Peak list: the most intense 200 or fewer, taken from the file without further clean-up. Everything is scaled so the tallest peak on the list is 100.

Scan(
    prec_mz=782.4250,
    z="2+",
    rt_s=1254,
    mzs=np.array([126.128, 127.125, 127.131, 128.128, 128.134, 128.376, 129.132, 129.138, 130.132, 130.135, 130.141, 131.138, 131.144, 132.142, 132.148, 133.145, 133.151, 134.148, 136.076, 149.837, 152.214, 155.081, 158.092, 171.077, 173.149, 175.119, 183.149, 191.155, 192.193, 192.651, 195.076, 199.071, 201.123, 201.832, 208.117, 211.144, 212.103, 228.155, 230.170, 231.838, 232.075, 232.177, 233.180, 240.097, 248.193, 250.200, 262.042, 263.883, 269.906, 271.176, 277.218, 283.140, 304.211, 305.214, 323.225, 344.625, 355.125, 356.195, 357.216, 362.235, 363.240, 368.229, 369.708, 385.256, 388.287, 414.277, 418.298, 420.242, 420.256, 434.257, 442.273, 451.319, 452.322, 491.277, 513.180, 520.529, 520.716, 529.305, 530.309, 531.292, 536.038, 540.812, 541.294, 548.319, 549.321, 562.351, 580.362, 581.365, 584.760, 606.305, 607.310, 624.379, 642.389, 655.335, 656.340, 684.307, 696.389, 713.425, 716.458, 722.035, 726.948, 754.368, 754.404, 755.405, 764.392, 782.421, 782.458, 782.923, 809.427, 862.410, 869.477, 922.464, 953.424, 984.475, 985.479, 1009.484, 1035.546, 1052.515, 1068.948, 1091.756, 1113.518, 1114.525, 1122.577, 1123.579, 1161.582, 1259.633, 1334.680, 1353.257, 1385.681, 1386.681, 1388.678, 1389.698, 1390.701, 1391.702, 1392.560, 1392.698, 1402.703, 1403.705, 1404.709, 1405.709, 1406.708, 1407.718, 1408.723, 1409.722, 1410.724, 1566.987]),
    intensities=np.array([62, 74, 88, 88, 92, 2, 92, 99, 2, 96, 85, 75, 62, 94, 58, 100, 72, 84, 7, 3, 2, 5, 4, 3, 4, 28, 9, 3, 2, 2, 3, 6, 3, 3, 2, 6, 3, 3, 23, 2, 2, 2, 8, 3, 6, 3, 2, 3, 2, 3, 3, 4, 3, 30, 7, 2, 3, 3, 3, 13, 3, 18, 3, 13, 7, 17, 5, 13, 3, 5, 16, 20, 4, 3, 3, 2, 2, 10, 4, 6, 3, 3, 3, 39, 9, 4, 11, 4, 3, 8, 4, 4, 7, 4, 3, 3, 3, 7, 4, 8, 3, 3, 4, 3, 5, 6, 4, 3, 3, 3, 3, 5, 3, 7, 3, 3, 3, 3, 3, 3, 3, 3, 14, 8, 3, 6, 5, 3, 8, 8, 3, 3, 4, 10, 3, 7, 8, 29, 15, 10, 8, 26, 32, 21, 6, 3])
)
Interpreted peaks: y1+ at 175.119, y3+ at 385.256, y4+ at 548.319, y6+ at 764.392, y8+ at 922.464, y9+ at 1035.546, y10+ at 1122.577, b1+ at 442.273, b2+ at 529.305, b3+ at 642.389, b4+ at 713.425, y1-NH3+ at 158.092, y2-NH3+ at 271.176, y3-NH3+ at 368.229, y4-H2O+ at 530.309, y4-NH3+ at 531.292, b3-H2O+ at 624.379, b6-H2O+ at 869.477, b8-H2O+ at 1161.582, a1+ at 414.277, p++ at 782.421, Y immonium at 136.076, whole tag at 305.214, reporter at 126.128, reporter at 127.125, reporter at 127.131, reporter at 128.128, reporter at 128.134, reporter at 129.132, reporter at 129.138, reporter at 130.132, reporter at 130.135, reporter at 130.141, reporter at 131.138, reporter at 131.144, reporter at 132.142, reporter at 132.148, reporter at 133.145, reporter at 133.151, reporter at 134.148, y4+ isotope at 549.321, p++ isotope at 782.923, y10+ isotope at 1123.579
Best match: [TMTpro]-HSLASSEYPIR
Probability: 99%
Calculated mass: 1562.8377 Da
Error: -1.5 ppm
Backbone bonds with an ion: 8 of 10
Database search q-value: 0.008
Protein match: Galactokinase (Galk1, A0A8I6ARU6)
Location: 229-239
Taxon: Rattus norvegicus
Precursor neutral mass: 1562.835 Da

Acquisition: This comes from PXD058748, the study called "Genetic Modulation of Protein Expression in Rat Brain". The biological source of the sample is Rattus norvegicus. The sample: material: whole brain. The digestion used trypsin. Run on Orbitrap Fusion, fragmented with HCD.